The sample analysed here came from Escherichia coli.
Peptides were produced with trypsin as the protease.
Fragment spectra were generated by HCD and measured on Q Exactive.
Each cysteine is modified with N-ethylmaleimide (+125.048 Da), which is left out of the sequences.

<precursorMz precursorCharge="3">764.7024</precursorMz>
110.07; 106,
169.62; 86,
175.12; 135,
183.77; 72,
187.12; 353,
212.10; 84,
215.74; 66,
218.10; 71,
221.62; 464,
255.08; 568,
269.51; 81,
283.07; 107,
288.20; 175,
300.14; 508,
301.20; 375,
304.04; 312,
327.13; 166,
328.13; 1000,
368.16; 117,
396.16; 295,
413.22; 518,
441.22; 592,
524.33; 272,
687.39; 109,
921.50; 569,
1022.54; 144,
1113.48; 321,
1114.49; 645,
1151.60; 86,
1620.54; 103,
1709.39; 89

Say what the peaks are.
mz,ion
110.07,Imm-H
175.12,y1
212.10,int PN
288.20,y2
300.14,a2
327.13,int PND
328.13,b2
413.22,a3
441.22,b3
524.33,y4
687.39,y5
921.50,y7
1022.54,y8
1151.60,y9

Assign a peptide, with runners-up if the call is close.
- CVIVPNDQM[Oxidation]ETPHYHVLR (prob. 98%)

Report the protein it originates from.
Ribonuclease E (rne, P21513), residues 471 to 488.